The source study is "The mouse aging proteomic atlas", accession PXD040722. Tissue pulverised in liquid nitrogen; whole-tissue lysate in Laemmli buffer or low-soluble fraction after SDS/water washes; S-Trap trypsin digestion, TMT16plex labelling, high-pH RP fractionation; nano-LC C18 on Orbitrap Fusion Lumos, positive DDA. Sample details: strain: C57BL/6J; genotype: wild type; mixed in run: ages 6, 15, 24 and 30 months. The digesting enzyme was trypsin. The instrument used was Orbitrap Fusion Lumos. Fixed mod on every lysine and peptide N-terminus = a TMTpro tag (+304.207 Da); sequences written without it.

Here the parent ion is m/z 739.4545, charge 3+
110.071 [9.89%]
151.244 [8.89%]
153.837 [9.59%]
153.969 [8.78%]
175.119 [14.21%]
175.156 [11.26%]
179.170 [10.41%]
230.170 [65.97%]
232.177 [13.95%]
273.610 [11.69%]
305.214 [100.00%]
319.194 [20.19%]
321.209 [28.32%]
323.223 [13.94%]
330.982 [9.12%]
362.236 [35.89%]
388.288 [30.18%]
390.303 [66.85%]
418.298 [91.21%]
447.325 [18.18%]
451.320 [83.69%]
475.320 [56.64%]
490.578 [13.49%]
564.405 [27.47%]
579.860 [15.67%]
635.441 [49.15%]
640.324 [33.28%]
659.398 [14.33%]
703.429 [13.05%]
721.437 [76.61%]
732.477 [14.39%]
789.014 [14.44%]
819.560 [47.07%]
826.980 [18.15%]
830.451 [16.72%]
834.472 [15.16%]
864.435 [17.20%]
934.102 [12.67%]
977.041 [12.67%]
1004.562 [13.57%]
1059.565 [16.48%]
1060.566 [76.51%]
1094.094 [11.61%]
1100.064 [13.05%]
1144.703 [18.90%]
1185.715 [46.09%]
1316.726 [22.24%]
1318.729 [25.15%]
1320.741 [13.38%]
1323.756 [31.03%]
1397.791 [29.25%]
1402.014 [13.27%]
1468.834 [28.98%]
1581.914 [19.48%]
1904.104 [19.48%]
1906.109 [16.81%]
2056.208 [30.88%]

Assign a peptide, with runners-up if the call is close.
#1 GYDLKPDAIAIK - 99%

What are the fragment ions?
451.320 -> y1 | 564.405 -> y2 | 635.441 -> y3 | 819.560 -> y5 | 732.477 -> y8 2+ | 789.014 -> y9 2+ | 362.236 -> b1 | 640.324 -> b3 | 1185.715 -> b5 | 1397.791 -> b7 | 1468.834 -> b8 | 1581.914 -> b9 | 826.980 -> b10 2+ | 305.214 -> cleaved tag